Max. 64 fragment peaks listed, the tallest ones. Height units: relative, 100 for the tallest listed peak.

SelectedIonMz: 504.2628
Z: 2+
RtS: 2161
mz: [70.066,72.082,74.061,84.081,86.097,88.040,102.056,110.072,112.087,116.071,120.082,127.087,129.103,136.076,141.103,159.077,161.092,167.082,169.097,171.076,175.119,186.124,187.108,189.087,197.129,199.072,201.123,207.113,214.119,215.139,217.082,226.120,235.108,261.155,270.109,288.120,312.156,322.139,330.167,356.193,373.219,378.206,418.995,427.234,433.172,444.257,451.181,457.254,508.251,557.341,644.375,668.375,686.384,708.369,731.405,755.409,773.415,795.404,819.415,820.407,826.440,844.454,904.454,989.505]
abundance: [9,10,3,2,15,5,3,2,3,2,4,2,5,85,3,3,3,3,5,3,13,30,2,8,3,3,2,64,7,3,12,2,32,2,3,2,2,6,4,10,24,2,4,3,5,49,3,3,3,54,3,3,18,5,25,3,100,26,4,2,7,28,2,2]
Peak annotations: 175.119 [y(1) +R], 373.219 [y(3) +PT], 444.257 [y(4) +A], 557.341 [y(5) +I], 686.384 [y(6) +E], 773.415 [y(7) +S], 844.454 [y(8) +A], 235.108 [b(2) +YA], 322.139 [b(3) +S], 451.181 [b(4) +E], 356.193 [y(3)-NH3], 427.234 [y(4)-NH3], 214.119 [y(4)-NH3 2+], 668.375 [y(6)-H2O], 755.409 [y(7)-H2O], 378.206 [y(7)-H2O 2+], 826.440 [y(8)-H2O], 433.172 [b(4)-H2O], 207.113 [a(2)], 141.103 [int. AP-CO], 159.077 [int. AS], 169.097 [int. AP], 189.087 [int. SE-CO], 199.072 [int. SE-H2O], 217.082 [int. SE], 270.109 [int. ASE-H2O], 288.120 [int. ASE], 312.156 [int. SEI-H2O], 330.167 [int. SEI], 70.066 [imm. P], 74.061 [imm. T], 86.097 [imm. L/I], 102.056 [imm. E], 112.087 [imm. R-NH3], 136.076 [imm. Y]
Putative peptide: YASEIAPTR
Confidence in the match: 99%
Other candidates: none close
Modifications: none
Theoretical neutral mass: 1006.5084 Da
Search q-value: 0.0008
From protein: Gamma-tubulin complex component 6 (TUBGCP6, Q96RT7)
Protein positions: 1039-1047
Neutral mass: 1006.511 Da

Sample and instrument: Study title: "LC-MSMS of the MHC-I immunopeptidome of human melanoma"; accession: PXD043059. Species: Homo sapiens. Sample details: extract: MHC class I immunoprecipitated peptides. These peptides were analyzed without prior protease digestion. The data come from orbitrap.